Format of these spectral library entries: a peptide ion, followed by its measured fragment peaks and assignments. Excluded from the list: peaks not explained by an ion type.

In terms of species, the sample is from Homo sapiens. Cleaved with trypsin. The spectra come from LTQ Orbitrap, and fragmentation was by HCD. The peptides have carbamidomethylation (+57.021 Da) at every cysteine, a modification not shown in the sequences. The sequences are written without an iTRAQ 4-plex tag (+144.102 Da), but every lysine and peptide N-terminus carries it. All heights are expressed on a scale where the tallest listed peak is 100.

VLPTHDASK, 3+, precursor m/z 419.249
110.071: 34 (imm. H)
216.187: 6 (a(1))
221.103: 2 (int. TH-H2O)
225.098: 1 (int. HD-CO)
239.114: 2 (int. TH)
244.181: 14 (b(1))
253.093: 12 (int. HD)
274.190: 2 (y(1)-NH3)
291.217: 58 (y(1))
337.710: 1 (b(5)-H2O^2+)
342.184: 2 (y(5)-H2O^2+)
346.717: 4 (b(5)^2+)
351.190: 5 (y(5)^2+)
357.265: 17 (b(2))
360.239: 6 (y(2)-H2O)
378.250: 65 (y(2))
395.224: 2 (b(6)-H2O^2+)
401.715: 2 (y(6)^2+)
404.229: 11 (b(6)^2+)
413.241: 5 (prec-H2O^3+)
431.277: 11 (y(3)-H2O)
449.287: 100 (y(3))
450.240: 5 (y(7)^2+)
451.195: 3 (int. PTHD)
506.780: 2 (y(8)^2+)
527.372: 3 (a(4))
537.355: 30 (b(4)-H2O)
546.304: 7 (y(4)-H2O)
555.366: 14 (b(4))
564.314: 62 (y(4))
701.375: 5 (y(5))
802.420: 2 (y(6))
Confidence: fairly confident

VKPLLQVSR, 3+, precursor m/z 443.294
145.109: 88 (cleaved tag)
158.092: 24 (y(1)-NH3)
175.119: 37 (y(1))
183.149: 17 (int. PL-CO)
211.144: 9 (int. PL)
216.182: 10 (a(1))
242.149: 4 (int. LQ)
244.177: 14 (b(1))
245.124: 7 (y(2)-NH3)
258.690: 19 (b(2)^2+)
262.151: 14 (y(2))
307.217: 5 (b(3)^2+)
343.210: 7 (y(3)-H2O)
355.247: 7 (b(4)-NH3^2+)
361.219: 48 (y(3))
363.760: 74 (b(4)^2+)
370.257: 22 (int. KP)
406.757: 5 (y(7)^2+)
420.302: 27 (b(5)^2+)
437.292: 6 (prec-H2O^3+)
437.619: 26 (prec-NH3^3+)
471.268: 36 (y(4)-H2O)
472.248: 35 (y(4)-NH3)
483.341: 13 (int. KPL)
484.331: 38 (b(6)^2+)
488.381: 7 (a(2))
489.278: 100 (y(4))
516.375: 24 (b(2))
533.842: 4 (y(8)-H2O^2+)
542.852: 51 (y(8)^2+)
602.362: 87 (y(5))
698.518: 9 (a(4))
715.446: 25 (y(6))
726.513: 29 (b(4))
795.476: 7 (y(7)-NH3)
812.499: 63 (y(7))
839.598: 10 (b(5))
Confidence: confident